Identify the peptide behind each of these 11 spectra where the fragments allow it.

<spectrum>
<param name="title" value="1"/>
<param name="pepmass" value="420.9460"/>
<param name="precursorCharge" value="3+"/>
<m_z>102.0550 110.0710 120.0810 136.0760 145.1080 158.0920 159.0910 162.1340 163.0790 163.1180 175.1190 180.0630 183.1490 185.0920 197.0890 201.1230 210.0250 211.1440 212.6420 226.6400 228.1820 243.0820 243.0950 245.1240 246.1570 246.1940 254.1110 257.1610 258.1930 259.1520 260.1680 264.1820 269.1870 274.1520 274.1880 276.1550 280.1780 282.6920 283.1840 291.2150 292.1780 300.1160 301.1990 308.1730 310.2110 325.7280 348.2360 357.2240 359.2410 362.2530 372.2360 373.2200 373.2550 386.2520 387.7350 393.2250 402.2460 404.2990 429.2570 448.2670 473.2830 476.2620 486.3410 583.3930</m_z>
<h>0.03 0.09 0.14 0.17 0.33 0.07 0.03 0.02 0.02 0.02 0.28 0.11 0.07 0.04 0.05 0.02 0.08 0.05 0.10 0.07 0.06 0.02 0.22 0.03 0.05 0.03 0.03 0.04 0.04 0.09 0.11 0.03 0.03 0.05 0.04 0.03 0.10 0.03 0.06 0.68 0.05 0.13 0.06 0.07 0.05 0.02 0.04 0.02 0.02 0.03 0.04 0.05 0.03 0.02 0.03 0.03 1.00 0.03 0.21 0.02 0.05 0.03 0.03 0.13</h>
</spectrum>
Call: none found

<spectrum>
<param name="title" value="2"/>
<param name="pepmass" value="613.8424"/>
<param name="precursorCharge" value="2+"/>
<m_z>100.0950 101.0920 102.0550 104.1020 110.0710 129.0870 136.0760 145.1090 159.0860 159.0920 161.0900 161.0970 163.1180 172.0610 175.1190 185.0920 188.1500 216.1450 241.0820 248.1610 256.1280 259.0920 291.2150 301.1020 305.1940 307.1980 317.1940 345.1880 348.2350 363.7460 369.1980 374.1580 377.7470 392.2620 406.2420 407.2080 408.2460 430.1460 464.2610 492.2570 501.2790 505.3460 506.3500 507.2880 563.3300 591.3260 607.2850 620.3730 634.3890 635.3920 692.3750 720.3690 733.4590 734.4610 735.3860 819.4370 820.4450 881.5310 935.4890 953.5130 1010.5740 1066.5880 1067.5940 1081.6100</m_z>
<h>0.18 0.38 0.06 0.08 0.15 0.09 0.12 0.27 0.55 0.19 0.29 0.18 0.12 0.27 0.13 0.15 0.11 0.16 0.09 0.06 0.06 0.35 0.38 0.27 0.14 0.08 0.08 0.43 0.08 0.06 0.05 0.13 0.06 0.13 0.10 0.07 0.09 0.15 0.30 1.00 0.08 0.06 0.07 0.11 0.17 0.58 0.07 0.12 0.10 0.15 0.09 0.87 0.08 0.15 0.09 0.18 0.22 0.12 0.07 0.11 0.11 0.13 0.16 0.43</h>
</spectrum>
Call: not identified

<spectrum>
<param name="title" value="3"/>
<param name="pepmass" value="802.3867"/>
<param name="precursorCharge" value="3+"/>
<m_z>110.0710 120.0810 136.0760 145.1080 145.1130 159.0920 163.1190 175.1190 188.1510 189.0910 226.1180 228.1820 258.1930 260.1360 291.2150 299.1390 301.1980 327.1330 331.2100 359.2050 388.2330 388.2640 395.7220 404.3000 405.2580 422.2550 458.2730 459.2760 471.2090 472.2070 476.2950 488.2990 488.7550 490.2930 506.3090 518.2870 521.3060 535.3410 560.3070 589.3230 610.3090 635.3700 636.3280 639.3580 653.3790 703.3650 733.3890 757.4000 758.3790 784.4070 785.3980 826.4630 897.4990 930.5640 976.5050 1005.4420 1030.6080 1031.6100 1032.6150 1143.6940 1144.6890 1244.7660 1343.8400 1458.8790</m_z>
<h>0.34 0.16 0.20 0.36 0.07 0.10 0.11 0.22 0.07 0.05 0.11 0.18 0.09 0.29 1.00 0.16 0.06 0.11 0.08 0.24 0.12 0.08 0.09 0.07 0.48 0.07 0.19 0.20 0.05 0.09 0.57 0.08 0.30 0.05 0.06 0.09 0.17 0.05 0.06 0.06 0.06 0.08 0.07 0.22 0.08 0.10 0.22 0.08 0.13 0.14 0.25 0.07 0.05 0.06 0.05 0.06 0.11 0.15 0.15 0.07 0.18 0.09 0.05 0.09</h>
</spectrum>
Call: unassigned

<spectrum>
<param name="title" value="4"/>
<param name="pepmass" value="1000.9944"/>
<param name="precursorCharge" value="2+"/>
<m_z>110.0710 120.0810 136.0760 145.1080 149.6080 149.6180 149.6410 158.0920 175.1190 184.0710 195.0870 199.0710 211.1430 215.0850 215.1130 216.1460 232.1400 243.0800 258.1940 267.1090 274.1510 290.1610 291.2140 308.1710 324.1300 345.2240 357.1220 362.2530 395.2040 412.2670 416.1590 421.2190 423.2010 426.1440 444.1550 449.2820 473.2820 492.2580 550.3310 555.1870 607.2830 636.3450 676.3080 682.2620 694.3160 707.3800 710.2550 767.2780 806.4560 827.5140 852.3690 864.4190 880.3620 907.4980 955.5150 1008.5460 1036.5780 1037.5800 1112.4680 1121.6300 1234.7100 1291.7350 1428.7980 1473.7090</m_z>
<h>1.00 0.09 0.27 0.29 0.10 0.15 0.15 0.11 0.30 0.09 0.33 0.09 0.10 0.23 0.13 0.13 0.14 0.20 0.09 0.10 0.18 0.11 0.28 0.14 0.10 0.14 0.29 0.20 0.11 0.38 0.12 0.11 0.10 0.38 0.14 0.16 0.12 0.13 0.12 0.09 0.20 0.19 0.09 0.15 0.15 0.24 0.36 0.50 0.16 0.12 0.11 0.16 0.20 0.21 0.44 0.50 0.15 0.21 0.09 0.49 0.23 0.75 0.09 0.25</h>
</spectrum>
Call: unassigned

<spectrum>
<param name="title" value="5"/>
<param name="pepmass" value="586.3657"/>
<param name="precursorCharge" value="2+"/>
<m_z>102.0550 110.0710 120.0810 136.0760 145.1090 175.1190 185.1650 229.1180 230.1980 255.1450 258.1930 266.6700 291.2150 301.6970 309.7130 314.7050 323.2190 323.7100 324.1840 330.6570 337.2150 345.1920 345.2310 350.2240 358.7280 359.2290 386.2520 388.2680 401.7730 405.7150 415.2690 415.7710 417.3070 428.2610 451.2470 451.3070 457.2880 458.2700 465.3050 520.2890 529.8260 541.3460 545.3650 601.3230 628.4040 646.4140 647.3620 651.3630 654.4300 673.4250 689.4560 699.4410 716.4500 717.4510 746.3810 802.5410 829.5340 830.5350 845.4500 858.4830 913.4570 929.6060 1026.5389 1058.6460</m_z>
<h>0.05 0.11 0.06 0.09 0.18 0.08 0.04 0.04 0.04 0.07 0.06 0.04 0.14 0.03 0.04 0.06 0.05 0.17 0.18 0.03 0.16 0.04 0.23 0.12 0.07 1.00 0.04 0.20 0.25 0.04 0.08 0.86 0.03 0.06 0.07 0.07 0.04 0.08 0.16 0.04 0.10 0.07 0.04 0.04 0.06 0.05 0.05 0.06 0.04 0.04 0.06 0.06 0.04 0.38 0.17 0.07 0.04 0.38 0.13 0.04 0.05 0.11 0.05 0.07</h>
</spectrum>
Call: [+144.1021]-LSQTPLPK[+144.1021]
Match probability: 50%
Explained peaks: 145.1090 is tag ion, 230.1980 is a1, 258.1930 is b1, 291.2150 is y1, 345.2310 is b2, 350.2240 is y5²⁺, 388.2680 is y2, 699.4410 is y5

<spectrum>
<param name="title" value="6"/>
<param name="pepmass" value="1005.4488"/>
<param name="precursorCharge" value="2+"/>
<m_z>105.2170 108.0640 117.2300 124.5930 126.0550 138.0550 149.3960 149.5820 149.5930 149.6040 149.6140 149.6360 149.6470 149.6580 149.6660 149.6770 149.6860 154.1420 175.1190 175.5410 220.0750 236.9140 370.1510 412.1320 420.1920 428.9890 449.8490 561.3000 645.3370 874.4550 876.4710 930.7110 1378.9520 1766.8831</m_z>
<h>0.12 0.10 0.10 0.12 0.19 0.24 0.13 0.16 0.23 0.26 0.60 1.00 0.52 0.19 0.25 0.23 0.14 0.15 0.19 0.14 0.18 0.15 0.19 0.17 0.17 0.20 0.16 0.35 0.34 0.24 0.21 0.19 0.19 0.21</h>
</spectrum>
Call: no confident match

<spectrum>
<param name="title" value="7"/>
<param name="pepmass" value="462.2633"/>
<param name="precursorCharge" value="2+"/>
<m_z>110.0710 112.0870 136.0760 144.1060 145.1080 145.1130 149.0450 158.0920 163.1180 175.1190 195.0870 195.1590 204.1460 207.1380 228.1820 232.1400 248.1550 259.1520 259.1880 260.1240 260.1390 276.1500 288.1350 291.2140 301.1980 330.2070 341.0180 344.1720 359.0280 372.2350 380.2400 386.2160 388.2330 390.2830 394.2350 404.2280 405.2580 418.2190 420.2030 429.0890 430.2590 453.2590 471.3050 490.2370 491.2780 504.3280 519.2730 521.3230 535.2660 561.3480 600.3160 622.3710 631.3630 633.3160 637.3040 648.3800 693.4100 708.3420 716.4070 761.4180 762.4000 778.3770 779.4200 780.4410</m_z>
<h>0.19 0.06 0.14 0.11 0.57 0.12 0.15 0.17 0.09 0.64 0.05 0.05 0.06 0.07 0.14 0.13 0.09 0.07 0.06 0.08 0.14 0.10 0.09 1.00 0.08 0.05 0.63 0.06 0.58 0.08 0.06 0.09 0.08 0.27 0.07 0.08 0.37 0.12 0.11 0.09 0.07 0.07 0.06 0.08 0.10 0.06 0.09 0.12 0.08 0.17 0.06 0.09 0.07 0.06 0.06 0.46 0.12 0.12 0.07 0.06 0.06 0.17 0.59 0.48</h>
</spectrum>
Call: [+144.1021]-MSGAAAK[+144.1021]
Match probability: 50%
Explained peaks: 145.1080 is tag ion, 248.1550 is a1, 276.1500 is b1, 291.2140 is y1, 420.2030 is b3, 453.2590 is precursor-H2O²⁺, 504.3280 is y4, 561.3480 is y5, 633.3160 is b6, 648.3800 is y6

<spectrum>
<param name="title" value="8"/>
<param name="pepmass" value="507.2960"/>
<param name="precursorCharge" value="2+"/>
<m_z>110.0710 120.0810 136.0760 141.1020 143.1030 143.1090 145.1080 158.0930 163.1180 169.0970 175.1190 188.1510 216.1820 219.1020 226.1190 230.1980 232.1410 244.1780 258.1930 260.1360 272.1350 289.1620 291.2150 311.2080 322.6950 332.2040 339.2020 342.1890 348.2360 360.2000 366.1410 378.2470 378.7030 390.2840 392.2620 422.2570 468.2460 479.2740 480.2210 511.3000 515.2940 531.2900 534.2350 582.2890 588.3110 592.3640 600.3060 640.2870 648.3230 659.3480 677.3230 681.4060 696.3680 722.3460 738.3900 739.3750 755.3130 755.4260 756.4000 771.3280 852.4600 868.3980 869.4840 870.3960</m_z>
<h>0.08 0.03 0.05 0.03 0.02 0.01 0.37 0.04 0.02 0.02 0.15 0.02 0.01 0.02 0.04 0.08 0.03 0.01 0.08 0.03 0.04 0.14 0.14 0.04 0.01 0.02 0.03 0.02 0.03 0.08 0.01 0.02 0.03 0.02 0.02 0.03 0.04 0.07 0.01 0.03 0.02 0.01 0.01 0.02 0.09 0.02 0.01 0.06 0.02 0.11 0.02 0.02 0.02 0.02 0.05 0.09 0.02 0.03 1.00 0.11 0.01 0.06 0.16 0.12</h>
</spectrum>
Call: no peptide assigned

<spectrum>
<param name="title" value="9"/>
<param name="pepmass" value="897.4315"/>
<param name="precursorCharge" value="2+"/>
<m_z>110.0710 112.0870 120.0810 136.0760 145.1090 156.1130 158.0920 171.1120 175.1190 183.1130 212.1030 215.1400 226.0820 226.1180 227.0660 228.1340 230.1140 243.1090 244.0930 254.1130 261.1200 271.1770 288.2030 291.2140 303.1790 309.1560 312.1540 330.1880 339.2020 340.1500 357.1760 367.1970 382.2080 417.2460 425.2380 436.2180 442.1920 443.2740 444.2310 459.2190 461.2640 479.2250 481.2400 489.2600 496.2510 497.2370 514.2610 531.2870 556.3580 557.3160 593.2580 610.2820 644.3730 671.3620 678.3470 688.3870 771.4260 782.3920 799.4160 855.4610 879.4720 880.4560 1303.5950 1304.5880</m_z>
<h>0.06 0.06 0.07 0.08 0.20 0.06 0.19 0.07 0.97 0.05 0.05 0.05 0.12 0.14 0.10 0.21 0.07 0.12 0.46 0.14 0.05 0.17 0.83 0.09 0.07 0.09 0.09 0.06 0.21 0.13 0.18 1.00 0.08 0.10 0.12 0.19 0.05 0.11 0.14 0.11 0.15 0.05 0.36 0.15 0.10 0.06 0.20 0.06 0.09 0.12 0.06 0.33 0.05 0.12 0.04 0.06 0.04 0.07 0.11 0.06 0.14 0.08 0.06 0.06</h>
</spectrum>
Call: none found

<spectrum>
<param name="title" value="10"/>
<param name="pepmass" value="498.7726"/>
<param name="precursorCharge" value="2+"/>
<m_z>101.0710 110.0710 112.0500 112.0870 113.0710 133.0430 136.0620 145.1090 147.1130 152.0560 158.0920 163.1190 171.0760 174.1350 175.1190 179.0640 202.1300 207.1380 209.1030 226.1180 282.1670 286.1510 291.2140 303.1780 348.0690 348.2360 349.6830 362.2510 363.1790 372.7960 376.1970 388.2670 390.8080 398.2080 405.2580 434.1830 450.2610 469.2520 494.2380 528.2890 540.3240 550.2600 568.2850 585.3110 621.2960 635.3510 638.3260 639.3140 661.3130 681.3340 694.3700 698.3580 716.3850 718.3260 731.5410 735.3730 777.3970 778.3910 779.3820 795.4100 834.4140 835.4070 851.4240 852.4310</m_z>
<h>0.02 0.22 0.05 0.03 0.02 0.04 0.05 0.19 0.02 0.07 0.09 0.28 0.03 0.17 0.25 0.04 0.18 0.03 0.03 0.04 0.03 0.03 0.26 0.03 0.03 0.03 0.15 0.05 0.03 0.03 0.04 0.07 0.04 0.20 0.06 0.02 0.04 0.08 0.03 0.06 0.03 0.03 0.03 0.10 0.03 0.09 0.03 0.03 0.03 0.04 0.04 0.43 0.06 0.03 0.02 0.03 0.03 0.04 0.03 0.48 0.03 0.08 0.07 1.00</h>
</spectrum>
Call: none found

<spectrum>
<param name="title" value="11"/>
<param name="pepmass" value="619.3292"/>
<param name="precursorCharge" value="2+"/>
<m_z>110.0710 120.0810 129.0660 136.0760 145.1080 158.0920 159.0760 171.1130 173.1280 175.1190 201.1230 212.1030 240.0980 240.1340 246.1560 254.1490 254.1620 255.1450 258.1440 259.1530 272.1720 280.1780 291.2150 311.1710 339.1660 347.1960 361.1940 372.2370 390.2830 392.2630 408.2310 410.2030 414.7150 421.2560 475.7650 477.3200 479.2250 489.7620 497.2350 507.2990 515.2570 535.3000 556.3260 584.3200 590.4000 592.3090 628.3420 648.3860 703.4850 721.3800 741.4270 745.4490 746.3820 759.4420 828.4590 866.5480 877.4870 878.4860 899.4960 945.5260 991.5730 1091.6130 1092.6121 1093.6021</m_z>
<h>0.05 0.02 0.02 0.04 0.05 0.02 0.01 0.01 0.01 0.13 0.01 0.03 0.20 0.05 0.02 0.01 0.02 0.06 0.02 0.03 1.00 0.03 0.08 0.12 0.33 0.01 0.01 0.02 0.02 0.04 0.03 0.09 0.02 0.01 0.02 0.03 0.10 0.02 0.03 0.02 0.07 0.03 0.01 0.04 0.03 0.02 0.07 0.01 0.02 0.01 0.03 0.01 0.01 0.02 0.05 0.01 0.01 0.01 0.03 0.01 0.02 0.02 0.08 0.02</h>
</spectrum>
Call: unidentified

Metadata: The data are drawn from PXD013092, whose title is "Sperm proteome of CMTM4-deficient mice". In terms of species, the sample is from Mus musculus. The sample: material: sperm; itraq mix: Cmtm4 knockout and wild type. The protein sample was treated with trypsin for digestion. Instrument used: Q Exactive.